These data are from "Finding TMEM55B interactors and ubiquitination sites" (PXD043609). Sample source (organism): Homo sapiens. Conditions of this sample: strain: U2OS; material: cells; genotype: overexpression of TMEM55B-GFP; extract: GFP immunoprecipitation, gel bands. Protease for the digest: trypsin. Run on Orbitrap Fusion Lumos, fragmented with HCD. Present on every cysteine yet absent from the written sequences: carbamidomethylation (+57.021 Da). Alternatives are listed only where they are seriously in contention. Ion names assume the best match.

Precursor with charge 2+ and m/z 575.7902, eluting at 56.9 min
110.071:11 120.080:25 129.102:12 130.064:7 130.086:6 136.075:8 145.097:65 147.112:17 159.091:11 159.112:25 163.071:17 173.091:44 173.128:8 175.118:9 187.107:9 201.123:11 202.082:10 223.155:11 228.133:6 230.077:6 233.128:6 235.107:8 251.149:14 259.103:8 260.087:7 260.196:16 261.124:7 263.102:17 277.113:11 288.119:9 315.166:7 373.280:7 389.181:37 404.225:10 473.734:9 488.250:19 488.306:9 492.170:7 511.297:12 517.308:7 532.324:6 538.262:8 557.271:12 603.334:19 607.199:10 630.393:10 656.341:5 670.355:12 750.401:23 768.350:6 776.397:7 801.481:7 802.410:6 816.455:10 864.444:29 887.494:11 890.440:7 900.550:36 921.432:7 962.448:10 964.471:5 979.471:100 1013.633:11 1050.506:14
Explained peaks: 120.080: imm F, 129.102: y(1)-H2O, 130.086: y(1)-NH3, 145.097: a(2), 147.112: y(1), 173.091: b(2), 260.196: y(2), 288.119: b(3), 373.280: y(3), 488.306: y(4)
Interpretation: TADNFNDILK [confident]
PTMs: none | Theoretical neutral mass: 1149.5666 Da | Precursor error: -0.7 ppm | Matched intensity: 23% | Bond coverage: 6 of 9 | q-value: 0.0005 | Precursor neutral mass: 1149.566 Da